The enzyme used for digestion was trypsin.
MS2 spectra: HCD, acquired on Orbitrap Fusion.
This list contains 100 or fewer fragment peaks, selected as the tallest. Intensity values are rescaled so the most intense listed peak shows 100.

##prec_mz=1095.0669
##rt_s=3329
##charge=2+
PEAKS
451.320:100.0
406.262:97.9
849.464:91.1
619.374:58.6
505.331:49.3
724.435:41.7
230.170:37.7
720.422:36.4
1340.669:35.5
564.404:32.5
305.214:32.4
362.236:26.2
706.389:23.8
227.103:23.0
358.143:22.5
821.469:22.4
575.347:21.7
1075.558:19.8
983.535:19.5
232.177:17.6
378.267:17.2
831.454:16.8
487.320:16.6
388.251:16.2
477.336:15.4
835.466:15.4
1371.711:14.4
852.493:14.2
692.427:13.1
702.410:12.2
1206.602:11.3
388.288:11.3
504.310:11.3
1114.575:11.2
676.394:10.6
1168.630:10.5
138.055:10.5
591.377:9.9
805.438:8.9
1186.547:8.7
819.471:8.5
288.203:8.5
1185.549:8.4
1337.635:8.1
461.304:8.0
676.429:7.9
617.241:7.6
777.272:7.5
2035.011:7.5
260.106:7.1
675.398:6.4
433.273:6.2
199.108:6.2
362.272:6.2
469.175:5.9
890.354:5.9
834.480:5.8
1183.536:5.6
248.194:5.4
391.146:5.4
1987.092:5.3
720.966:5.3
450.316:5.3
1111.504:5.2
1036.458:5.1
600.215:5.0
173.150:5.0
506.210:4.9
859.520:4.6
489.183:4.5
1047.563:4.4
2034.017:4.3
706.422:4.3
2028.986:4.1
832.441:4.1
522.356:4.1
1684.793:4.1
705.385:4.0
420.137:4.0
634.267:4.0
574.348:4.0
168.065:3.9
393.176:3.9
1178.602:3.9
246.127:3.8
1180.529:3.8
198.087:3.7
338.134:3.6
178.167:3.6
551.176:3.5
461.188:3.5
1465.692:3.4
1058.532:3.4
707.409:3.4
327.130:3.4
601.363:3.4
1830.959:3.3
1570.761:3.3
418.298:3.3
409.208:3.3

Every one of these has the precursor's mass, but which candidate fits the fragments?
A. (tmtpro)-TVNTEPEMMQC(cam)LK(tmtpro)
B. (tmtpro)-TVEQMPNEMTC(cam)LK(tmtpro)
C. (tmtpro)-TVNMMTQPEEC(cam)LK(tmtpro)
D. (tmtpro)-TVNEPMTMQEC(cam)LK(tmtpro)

(tmtpro)-TVNTEPEMMQC(cam)LK(tmtpro), labeled A. Matched b and y ions by option: 18 for A, 7 for B, 9 for C and 9 for D.

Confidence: 0.99
Assigned peaks:
* 451.320 = y(1)
* 406.262 = b(1)
* 849.464 = b(5)
* 619.374 = b(3)
* 505.331 = b(2)
* 724.435 = y(3)
* 720.422 = b(4)
* 1340.669 = y(8)
* 564.404 = y(2)
* 305.214 = cleaved tag
* 227.103 = internal EP
* 358.143 = internal PEM
* 821.469 = a(5)
* 1075.558 = b(7)
* 983.535 = y(5)
* 378.267 = a(1)
* 831.454 = b(5)-H2O
* 487.320 = b(2)-H2O
* 477.336 = a(2)
* 835.466 = y(4)-NH3
* 852.493 = y(4)
* 692.427 = a(4)
* 702.410 = b(4)-H2O
* 1206.602 = b(8)
* 1114.575 = y(6)
* 591.377 = a(3)
* 1337.635 = b(9)
* 617.241 = internal PEMMQ
* 777.272 = internal PEMMQC(cam)
* 260.106 = internal MQ
* 199.108 = internal EP-CO
* 834.480 = y(4)-H2O
* 391.146 = internal MMQ
* 489.183 = internal PEMM
* 1047.563 = a(7)
* 706.422 = y(3)-H2O
* 832.441 = b(5)-NH3
* 1684.793 = y(11)
* 420.137 = internal MQC(cam)
* 1178.602 = a(8)
* 551.176 = internal MMQC(cam)
* 1465.692 = b(10)
* 1058.532 = b(7)-NH3
* 707.409 = y(3)-NH3
* 601.363 = b(3)-H2O
* 1570.761 = y(10)